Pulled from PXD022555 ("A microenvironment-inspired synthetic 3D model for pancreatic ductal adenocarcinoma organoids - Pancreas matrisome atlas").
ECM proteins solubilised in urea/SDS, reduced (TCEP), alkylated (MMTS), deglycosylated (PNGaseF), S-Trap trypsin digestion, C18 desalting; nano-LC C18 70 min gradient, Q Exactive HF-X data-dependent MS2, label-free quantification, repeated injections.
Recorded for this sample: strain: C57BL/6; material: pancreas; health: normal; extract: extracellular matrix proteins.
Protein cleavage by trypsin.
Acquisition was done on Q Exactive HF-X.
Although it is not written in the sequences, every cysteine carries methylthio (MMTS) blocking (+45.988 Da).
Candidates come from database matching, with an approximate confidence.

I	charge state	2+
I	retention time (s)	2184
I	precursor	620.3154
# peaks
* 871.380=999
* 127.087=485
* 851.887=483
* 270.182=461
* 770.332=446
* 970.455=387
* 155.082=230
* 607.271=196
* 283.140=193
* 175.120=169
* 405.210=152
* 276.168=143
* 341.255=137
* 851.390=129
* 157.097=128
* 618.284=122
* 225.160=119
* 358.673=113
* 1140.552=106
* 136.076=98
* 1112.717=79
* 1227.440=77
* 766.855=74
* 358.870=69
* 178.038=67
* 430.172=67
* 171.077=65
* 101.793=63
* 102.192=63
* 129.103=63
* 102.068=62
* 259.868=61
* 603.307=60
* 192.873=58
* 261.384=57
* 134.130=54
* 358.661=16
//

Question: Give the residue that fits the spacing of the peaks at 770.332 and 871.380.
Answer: The distance between the peaks is 101.048, which fits the residue mass of threonine (T), 101.048.

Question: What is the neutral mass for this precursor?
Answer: Computed: 1238.616 Da. Method: (m/z − 1.00728) × 2.

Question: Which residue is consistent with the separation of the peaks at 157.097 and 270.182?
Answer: gap=113.085; residue=leucine or isoleucine (L/I); residue mass=113.084

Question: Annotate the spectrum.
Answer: y1+ = 175.120, y2+ = 276.168, y3+ = 405.210, y5+ = 607.271, y6+ = 770.332, y7+ = 871.380, y8+ = 970.455, y10+ = 1140.552, b2+ = 157.097, b3+ = 270.182, a2+ = 129.103, immonium Y = 136.076

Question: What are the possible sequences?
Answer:
- VGLVTYSN(+0.98)ETR (0.98)

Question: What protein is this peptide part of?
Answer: Collagen alpha-6(VI) chain (Col6a6, Q8C6K9), residues 267 to 277.

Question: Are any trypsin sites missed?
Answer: The peptide contains none.